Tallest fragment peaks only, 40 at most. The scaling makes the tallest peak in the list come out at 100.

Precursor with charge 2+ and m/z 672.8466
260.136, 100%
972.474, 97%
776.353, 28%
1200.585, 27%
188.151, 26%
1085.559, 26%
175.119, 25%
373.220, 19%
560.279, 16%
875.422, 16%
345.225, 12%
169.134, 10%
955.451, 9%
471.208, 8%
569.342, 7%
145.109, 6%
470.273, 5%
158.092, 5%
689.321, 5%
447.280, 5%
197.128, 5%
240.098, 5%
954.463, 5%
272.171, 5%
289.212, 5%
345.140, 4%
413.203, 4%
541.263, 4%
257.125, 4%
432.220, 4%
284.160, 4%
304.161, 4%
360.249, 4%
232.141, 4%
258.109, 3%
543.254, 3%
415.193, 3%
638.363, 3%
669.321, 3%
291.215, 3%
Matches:
1) (+144.10)-DLPVSEQQER	firm
Elemental formula: C53[13C]3H93N16[15N]O21
Monoisotopic mass: 1343.6803 Da
Error: -1.2 ppm
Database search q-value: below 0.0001
Protein: 26S proteasome non-ATPase regulatory subunit 13 (Psmd13, Q9WVJ2)
Taxon: Mus musculus
Residues the ladder does not order: none
Explained peaks: b1 at 260.136, y8 at 972.474, y6 at 776.353, y9 at 1085.559, y1 at 175.119, b2 at 373.220, y4 at 560.279, y7 at 875.422, a2 at 345.225, internal PV-CO at 169.134, y8-NH3 at 955.451, b4 at 569.342, tag ion at 145.109, b3 at 470.273, y1-NH3 at 158.092, y5 at 689.321, internal PV at 197.128, internal EQ-H2O at 240.098, y8-H2O at 954.463, internal SEQ at 345.140, internal PVSE at 413.203, internal PVSEQ at 541.263, internal QQ at 257.125, y3 at 432.220, internal PVS at 284.160, y2 at 304.161, a1 at 232.141, internal EQ at 258.109, y4-NH3 at 543.254, y3-NH3 at 415.193, b5-H2O at 638.363, internal PVSEQQ at 669.321

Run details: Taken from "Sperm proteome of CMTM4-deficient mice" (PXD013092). The sample was prepared from Mus musculus. Experimental condition: material: sperm; itraq mix: Cmtm4 knockout and wild type. Proteins were proteolysed with trypsin. Run on Q Exactive.